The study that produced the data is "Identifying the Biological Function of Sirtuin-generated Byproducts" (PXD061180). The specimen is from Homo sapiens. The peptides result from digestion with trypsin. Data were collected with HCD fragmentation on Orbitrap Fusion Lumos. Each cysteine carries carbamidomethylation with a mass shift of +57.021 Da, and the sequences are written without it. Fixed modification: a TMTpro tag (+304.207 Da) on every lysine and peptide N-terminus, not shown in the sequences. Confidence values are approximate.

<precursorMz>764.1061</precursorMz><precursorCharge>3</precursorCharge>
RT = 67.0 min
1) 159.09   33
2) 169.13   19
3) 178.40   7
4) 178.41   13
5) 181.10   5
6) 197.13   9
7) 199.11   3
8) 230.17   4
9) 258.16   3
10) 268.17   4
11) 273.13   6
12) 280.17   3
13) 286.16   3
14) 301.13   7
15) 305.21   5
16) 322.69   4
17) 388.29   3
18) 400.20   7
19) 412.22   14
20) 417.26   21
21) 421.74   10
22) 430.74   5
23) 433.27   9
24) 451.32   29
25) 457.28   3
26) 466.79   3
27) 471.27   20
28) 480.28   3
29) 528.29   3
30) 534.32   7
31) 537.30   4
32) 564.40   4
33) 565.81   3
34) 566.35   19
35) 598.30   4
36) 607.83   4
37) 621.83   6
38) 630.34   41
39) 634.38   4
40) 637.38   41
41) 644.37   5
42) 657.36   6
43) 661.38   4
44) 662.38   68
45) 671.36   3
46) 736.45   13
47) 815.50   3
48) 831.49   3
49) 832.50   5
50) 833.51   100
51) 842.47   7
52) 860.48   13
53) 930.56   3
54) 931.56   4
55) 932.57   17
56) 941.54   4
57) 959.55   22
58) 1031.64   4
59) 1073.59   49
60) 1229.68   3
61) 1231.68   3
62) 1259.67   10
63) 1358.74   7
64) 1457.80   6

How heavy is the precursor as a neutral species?
Taking the proton mass 1.00728 off the m/z and then multiplying by 3 gives 2289.296 Da.

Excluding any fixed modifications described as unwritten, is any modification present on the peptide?
Negative.

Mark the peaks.
159.09 [imm. W], 169.13 [internal-VP-CO], 181.10 [internal-PT-H2O], 197.13 [internal-VP], 199.11 [internal-PT], 258.16 [internal-WV-CO], 268.17 [internal-PVA], 273.13 [internal-NW-CO], 286.16 [internal-WV], 301.13 [internal-NW], 305.21 [tag ion], 400.20 [internal-VNW], 412.22 [internal-PTVN], 417.26 [y5 2+], 433.27 [b1], 451.32 [y1], 466.79 [y6 2+], 534.32 [b2], 566.35 [y2], 598.30 [internal-PTVNW], 634.38 [a3], 637.38 [y3], 644.37 [b3-H2O], 662.38 [b3], 736.45 [y4], 815.50 [y5-H2O], 833.51 [y5], 842.47 [b5-H2O], 860.48 [b5], 931.56 [a6], 932.57 [y6], 941.54 [b6-H2O], 959.55 [b6], 1031.64 [y7], 1073.59 [b7], 1231.68 [a8], 1259.67 [b8], 1358.74 [b9], 1457.80 [b10]

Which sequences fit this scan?
- QTQPTVNWVVPVADK (confidence 0.99)